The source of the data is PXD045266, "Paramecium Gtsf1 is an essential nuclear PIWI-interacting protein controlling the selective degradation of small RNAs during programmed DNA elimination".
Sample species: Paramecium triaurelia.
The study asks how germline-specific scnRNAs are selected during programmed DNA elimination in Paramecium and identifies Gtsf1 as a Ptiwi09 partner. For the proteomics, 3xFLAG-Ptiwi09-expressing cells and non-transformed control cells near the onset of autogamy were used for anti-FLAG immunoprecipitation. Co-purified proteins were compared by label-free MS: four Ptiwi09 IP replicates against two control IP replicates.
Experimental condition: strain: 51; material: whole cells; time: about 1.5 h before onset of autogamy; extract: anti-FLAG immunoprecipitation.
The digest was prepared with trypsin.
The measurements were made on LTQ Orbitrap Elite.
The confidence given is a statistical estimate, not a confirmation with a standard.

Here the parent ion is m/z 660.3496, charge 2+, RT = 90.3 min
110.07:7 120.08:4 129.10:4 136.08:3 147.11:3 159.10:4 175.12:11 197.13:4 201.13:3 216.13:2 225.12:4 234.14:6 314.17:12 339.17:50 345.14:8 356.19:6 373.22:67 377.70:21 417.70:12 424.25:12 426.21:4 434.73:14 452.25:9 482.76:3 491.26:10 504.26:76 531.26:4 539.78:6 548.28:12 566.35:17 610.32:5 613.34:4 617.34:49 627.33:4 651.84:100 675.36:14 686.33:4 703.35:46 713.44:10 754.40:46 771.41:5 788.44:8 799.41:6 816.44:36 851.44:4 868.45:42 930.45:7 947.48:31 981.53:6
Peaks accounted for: y1+ +R 175.12; y3+ +PT 373.22; y4+ +M 504.26; y5+ +I 617.34; y6+ +H 754.40; y6++ 377.70; y7+ +N 868.45; y7++ 434.73; y8+ +L 981.53; b2+ +(pyro)-QL 225.12; b3+ +N 339.17; b4+ +L 452.25; b6+ +NH 703.35; b7+ +I 816.44; b8+ +M 947.48; y3-NH3+ 356.19; y7-NH3++ 426.21; y8-NH3++ 482.76; y9-NH3++ 539.78; b6-NH3+ 686.33; b7-NH3+ 799.41; b8-NH3+ 930.45; a2+ 197.13; a4+ 424.25; a6+ 675.36; a7+ 788.44; p-NH3++ 651.84; H immonium 110.07
Hits: {"(pyro)-QLNLNHIMPTR": "almost certain, 99%"}
PTMs: cyclisation to pyroglutamate on the N-terminus; Monoisotopic mass: 1318.6816 Da; Error: +2.3 ppm; Intensity explained: 83%; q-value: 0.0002; Precursor neutral mass: 1318.685 Da